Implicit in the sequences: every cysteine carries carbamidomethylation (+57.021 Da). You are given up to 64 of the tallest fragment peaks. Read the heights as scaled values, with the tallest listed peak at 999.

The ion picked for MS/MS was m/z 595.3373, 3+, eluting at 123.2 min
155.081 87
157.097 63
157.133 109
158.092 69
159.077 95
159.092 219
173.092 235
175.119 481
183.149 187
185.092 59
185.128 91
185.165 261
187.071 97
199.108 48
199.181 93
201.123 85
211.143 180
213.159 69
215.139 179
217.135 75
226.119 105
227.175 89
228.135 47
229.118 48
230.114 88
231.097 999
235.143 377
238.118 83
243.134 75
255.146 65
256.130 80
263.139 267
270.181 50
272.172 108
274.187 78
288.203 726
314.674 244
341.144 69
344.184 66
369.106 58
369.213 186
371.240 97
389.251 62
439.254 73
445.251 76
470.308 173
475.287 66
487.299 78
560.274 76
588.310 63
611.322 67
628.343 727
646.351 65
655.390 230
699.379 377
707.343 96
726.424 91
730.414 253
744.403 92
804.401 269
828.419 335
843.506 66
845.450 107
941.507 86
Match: YVVLPSALLEAPQDLR (0.99)
Modified residues: none
Mass error: +1.2 ppm
Intensity explained: 62%
Cleavages seen: 9 of 15
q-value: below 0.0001
Protein: Peptidase M56 domain-containing protein (SPO0615, Q5LVT0)
Protein positions: 179-194
Precursor neutral mass: 1782.990 Da
Peak labels: {"157.097": "int. PS-CO", "157.133": "int. AL-CO", "158.092": "y1-NH3", "159.077": "int. SA", "175.119": "y1", "183.149": "int. LP-CO", "185.092": "int. PS", "185.128": "int. AL", "185.165": "int. VL-CO", "199.181": "int. LL-CO", "201.123": "int. DL-CO", "211.143": "int. LP", "213.159": "int. VL", "215.139": "int. LE-CO", "226.119": "int. PQ", "227.175": "int. LL", "229.118": "int. DL", "235.143": "a2", "238.118": "int. PSA-H2O", "243.134": "int. LE", "256.130": "int. PSA", "263.139": "b2", "288.203": "y2", "314.674": "y5^2+", "341.144": "int. PQD", "369.213": "int. LPSA", "475.287": "b4", "628.343": "y5", "646.351": "y12-H2O^2+", "699.379": "y6", "730.414": "b7", "828.419": "y7", "843.506": "b8", "941.507": "y8"}

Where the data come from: The study covers Alteromonas macleodii and Ruegeria pomeroyi DSS-3. Sample details: strain: DSS-3; material: cells; medium: acetate. Cleavage enzyme: trypsin. Run on Orbitrap Fusion.